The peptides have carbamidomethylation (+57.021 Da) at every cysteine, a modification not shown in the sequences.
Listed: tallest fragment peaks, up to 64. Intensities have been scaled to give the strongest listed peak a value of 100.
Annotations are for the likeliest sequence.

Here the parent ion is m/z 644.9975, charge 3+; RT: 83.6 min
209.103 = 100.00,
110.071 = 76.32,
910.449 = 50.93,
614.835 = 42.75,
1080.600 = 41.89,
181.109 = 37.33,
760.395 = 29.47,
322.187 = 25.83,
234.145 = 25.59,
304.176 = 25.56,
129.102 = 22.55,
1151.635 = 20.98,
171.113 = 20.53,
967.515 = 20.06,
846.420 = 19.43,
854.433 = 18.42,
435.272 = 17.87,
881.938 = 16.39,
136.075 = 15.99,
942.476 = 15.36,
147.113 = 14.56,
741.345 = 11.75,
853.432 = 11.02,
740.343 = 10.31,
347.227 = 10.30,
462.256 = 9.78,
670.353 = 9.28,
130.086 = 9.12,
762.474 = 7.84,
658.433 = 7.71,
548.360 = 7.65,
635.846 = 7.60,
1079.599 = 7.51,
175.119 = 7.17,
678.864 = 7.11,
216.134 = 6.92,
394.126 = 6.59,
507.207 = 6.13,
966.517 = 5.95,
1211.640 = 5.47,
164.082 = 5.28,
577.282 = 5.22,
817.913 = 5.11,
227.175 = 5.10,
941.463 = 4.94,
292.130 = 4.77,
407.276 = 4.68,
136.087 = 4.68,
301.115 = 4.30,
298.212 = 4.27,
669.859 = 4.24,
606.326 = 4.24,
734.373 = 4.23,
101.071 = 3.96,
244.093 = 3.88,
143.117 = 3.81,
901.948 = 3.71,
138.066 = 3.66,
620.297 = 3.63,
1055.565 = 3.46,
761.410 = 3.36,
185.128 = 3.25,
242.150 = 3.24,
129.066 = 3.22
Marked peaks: y1 +R = 175.119; y5 = 658.433; y10^2+ = 614.835; y11^2+ +Q = 678.864; y12^2+ +Y = 760.395; y13^2+ +D = 817.913; y14^2+ +G = 846.420; y15^2+ +A = 881.938; y16^2+ +G = 910.449; b2 +IG = 171.113; b3 +A = 242.150; y10-NH3 = 1211.640; y10-NH3^2+ = 606.326; y11-H2O^2+ = 669.859; y11-NH3^2+ = 670.353; a2 = 143.117; internal AGD = 244.093; internal GAGD = 301.115; imm Q = 101.071; imm Y = 136.075
Assignment: IGAGDYQPTEQDILRTR - secure
Mods: none
Chemical formula: C82H133N25O29
Error: +0.3 ppm
Explained intensity: 29%
Bonds covered: 9 of 16
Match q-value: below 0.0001
Precursor neutral mass: 1931.971 Da
Residues whose order the peaks leave open: P8-D12, I13-T16
Likely interfering peptide: HALIIYDDLSK, charge 2, m/z 644.35; its peaks: y1 = 147.113; b2 = 209.103; y2 = 234.145; b3 = 322.187; y3 = 347.227; b4 = 435.272; y4 = 462.256; y5 = 577.282; y6 = 740.343; y7 = 853.432; y8 = 966.517; y9 = 1079.599

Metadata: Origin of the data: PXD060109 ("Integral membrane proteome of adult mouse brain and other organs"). Taxon: Mus musculus. Protease for the digest: trypsin.